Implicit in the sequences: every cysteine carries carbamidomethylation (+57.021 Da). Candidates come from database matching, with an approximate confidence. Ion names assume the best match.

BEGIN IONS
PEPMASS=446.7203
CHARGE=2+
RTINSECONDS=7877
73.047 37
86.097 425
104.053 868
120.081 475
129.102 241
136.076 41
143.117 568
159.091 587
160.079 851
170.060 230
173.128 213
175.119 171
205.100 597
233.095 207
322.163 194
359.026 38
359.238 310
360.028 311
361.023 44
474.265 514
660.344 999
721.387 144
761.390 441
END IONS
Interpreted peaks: y1 at 175.119, y3 at 359.238, y4 at 474.265, y5 at 660.344, y6 at 761.390, b2 at 233.095, y5-NH3 2+ at 322.163, a2 at 205.100, imm. L/I at 86.097, imm. M at 104.053, imm. W at 159.091
Putative peptide: MTWDALR - confident
Modified residues: none; Theoretical neutral mass: 891.4273 Da; Precursor mass error: -1.4 ppm; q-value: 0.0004; Protein match: ATP-binding protein (PP_3988, Q88FU4); Protein's organism: Pseudomonas putida; Neutral mass: 891.426 Da

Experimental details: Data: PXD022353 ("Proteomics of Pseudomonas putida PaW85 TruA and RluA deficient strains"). The biological source of the sample is Pseudomonas putida KT2440. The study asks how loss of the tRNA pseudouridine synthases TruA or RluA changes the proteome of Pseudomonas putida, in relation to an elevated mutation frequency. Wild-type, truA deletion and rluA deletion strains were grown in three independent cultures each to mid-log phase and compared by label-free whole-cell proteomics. Recorded for this sample: strain: PaW85 (KT2440 isogenic); material: whole cells; genotype: rluA deletion; medium: M9 glucose + casamino acids; time: mid-log phase. enzyme=trypsin. MS used: LTQ Orbitrap XL.